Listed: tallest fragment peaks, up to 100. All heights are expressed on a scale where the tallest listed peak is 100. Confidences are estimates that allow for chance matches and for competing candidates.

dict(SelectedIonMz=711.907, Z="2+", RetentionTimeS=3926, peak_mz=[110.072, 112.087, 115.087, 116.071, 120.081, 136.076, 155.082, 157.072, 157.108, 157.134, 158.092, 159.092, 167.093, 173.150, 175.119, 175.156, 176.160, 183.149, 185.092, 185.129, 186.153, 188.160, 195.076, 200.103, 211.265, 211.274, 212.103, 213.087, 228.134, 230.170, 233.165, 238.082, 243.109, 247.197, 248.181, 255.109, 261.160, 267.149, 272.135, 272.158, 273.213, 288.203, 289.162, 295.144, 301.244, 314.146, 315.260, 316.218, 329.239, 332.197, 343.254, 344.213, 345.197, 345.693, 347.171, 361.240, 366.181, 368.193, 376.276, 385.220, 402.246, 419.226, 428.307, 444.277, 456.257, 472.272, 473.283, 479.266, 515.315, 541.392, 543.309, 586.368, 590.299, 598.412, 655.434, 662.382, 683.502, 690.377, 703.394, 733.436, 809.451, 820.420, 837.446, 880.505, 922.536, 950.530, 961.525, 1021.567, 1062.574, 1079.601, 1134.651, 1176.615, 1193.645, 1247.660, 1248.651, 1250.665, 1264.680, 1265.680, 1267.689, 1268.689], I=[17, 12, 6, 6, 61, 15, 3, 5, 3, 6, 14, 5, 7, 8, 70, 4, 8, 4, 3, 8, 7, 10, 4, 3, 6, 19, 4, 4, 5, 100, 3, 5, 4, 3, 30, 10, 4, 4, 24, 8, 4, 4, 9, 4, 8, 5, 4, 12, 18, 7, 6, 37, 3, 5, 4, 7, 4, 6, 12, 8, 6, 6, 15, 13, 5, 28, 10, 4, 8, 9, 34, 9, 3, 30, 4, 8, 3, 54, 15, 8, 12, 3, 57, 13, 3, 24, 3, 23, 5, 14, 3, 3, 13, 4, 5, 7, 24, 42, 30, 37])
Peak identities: 230.170 [tag ion] | 175.119 [y1] | 120.081 [imm F] | 837.446 [b5] | 690.377 [b4] | 344.213 [b1] | 543.309 [b3] | 472.272 [b2] | 950.530 [b6] | 272.135 [y2-NH3] | 1021.567 [b7] | 703.394 [precursor-NH3++] | 158.092 [y1-NH3] | 1079.601 [y9] | 444.277 [a2] | 880.505 [y7] | 316.218 [a1] | 809.451 [a5] | 112.087 [imm R-NH3] | 473.283 [y4] | 586.368 [y5] | 289.162 [y2] | 733.436 [y6] | 662.382 [a4] | 515.315 [a3] | 385.220 [y3-NH3] | 185.129 [internal LA] | 332.197 [internal FLA] | 157.134 [internal LA-CO] | 402.246 [y3] | 456.257 [y4-NH3] | 228.134 [internal LN] | 1062.574 [y9-NH3] | 366.181 [internal AFF] | 295.144 [internal FF] | 479.266 [internal AFFL] | 347.171 [internal QAF] | 261.160 [internal FL] | 267.149 [internal FF-CO] | 233.165 [internal FL-CO] | 922.536 [a6] | 1134.651 [b8] | 820.420 [b5-NH3] | 200.103 [internal QA] | 157.108 [y1-H2O]
Rank 1: [TMT6plex]-NQAFFLALNR
Est. probability: 99%
Mods: a TMT 6/10/11-plex tag on the N-terminus
Formula: C63[13C]4H104N17[15N]O16
Monoisotopic mass: 1421.7982 Da
Backbone bonds with an ion: 9 of 9

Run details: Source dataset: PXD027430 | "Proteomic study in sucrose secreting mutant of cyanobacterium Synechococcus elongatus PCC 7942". The analysed material came from Synechococcus elongatus PCC 7942 = FACHB-805. Experimental condition: strain: PCC 7942. For digestion, trypsin was used. Which instrument? Q Exactive HF.